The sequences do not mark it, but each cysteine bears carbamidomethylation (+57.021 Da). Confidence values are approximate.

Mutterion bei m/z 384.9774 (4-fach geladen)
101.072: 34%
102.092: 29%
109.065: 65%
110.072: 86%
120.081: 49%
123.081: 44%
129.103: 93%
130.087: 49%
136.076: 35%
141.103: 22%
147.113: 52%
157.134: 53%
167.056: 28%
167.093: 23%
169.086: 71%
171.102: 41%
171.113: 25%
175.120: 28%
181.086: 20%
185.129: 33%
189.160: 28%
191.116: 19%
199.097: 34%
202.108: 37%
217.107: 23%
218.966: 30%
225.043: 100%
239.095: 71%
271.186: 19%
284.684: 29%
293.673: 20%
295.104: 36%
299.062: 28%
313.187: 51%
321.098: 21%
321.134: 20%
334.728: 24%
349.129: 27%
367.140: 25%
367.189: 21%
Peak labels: [(101.072, "immonium Q"), (110.072, "immonium H"), (129.103, "y1-H2O"), (130.087, "y1-NH3"), (147.113, "y1"), (157.134, "a2"), (185.129, "b2"), (313.187, "b3")]
Candidate sequences:
1. LAQLITQAK[GG]HTAK: 0.90
PTMs: a diglycine remnant of ubiquitin on K9
Molecular formula: C67H117N21O20
Mass error: +1.4 ppm
Matched intensity: 29%
Taxon: Homo sapiens
Order not fixed by the main ion series: L1-A2, L4-A12

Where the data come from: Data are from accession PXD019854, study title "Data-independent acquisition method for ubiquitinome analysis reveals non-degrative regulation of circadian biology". The biological material was derived from Homo sapiens. Sample conditions: strain: U2OS; material: cells; treatment: MG132 (proteasome inhibitor); dose: 10 µM; time: 4 h; medium: DMEM with 10% fetal bovine serum; extract: diGly (K-ε-GG) antibody enrichment; fraction: pool P1. The proteins had been digested by trypsin. Fragmentation: HCD; instrument: Q Exactive.